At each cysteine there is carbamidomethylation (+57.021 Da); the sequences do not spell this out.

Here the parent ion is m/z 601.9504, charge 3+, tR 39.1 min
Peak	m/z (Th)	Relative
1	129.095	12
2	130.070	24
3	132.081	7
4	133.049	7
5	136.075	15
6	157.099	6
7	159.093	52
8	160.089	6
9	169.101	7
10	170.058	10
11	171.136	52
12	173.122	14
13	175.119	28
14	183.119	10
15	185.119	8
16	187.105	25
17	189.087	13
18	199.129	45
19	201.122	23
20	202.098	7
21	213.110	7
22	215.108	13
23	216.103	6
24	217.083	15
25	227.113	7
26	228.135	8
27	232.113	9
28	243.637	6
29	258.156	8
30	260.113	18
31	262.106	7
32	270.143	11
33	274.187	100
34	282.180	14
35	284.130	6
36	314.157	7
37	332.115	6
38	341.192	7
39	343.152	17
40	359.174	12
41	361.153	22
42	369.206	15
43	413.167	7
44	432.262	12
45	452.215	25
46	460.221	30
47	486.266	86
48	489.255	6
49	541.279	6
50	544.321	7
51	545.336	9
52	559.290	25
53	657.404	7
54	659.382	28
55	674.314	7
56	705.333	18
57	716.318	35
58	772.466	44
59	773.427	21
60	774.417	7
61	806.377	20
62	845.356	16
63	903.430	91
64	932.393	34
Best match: VTCVVVDVSEDDPDVR [99%]
Mods: only the fixed ones; Formula: C74H122N20O30S; Precursor error: -3.5 ppm; Bond coverage: 10 of 15; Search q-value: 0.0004; Residues the ladder does not order: V1-T2, V6-V8, P13-D14
Labelled peaks: 175.119 is y1 | 274.187 is y2 | 486.266 is y4 | 243.637 is y4++ | 716.318 is y6 | 845.356 is y7 | 932.393 is y8 | 201.122 is b2 | 361.153 is b3 | 460.221 is b4 | 559.290 is b5 | 541.279 is b5-H2O | 359.174 is int. CVV

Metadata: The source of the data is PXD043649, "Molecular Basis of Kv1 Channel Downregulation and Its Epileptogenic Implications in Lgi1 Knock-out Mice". Source organism: Mus musculus. Recorded for this sample: extract: anti-Kv1.2 immunoprecipitate (CHAPS-solubilised). Digestion: trypsin. Mass spectrometer used: Q Exactive.